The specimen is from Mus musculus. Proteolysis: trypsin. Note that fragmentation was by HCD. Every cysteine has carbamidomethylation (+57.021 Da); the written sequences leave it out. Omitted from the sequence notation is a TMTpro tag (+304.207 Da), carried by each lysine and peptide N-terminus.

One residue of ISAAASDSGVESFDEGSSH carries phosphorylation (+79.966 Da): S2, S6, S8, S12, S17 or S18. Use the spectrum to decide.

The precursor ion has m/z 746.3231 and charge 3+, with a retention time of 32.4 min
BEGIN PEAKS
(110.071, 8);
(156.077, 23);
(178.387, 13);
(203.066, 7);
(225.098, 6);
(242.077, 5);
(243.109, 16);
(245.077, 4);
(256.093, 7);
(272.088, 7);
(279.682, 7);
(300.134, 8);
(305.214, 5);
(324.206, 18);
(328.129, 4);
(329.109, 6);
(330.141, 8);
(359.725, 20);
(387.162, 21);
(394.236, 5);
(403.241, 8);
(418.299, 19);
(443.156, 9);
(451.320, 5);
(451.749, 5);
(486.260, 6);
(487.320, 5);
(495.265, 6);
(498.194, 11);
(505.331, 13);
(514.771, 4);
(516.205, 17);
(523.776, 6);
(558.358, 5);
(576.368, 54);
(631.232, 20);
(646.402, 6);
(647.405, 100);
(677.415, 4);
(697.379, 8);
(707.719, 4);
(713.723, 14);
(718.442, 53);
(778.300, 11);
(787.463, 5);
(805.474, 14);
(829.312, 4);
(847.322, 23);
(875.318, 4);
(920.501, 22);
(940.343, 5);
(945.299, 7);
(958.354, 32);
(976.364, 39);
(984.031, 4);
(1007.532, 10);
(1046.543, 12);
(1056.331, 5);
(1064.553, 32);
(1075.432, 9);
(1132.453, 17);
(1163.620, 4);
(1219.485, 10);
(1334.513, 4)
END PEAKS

The modification lies on S12, hence ISAAASDSGVES(ph)FDEGSSH. The observation of y8 at 945.299, b8 at 1007.532 and b9 at 1064.553 is consistent with S12 and inconsistent with S8. Compatible with y4 at 387.162, y5 at 516.205 and y6 at 631.232: S12. Not compatible: S17. On the basis of b6 at 805.474, b7 at 920.501 and b9 at 1064.553, the site that fits is S12, not S6.

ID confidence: high, 99%
Fragment ions: imm. H (110.071); y1 (156.077); int(SD) (203.066); y2-H2O (225.098); y2 (243.109); int(DE) (245.077); cleaved tag (305.214); y3 (330.141); y4 (387.162); b1 (418.299); b2-H2O (487.320); y5-H2O (498.194); b2 (505.331); y5 (516.205); b3-H2O (558.358); b3 (576.368); y6 (631.232); b4 (647.405); b5 (718.442); y7 (778.300); b6-H2O (787.463); b6 (805.474); y8-H3PO4 (847.322); b7 (920.501); y8 (945.299); y9-H3PO4 (976.364); b8 (1007.532); b9-H2O (1046.543); y9-H2O (1056.331); b9 (1064.553); y10-H3PO4 (1075.432); y11-H3PO4 (1132.453); b10 (1163.620); y12-H3PO4 (1219.485); y13-H3PO4 (1334.513)